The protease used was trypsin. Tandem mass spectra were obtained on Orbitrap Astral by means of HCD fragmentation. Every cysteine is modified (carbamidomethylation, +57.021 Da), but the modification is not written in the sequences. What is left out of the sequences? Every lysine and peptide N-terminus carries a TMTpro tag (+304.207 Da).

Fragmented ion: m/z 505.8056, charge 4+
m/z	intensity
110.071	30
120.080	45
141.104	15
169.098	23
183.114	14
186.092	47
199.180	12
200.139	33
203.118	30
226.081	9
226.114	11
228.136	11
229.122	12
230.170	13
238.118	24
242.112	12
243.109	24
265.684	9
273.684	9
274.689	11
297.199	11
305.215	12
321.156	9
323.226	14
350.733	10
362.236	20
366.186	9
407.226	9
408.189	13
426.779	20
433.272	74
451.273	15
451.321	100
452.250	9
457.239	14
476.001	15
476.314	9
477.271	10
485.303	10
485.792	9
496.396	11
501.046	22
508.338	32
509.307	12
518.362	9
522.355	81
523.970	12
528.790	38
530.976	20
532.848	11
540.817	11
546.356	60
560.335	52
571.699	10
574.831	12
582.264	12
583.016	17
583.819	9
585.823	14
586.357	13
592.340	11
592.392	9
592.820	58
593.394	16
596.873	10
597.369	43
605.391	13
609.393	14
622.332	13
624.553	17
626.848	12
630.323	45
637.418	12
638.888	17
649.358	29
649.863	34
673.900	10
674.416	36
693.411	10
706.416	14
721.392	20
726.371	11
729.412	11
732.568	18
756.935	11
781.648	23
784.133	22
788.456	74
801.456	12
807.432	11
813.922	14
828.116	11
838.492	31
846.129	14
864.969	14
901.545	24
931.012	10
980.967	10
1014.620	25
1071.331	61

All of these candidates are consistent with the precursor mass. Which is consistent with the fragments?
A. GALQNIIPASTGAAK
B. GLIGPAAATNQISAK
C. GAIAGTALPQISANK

The peptide is GALQNIIPASTGAAK (A).

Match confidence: 99%
Fragment matches: 297.199 (y3^2+), 305.215 (intact tag), 362.236 (b1), 433.272 (b2), 451.321 (y1), 518.362 (a3), 522.355 (y2), 546.356 (b3), 560.335 (y9^2+), 593.394 (y3), 673.900 (y11^2+), 674.416 (b4), 729.412 (y12-17^2+), 788.456 (b5), 838.492 (y6), 901.545 (b6), 1014.620 (b7)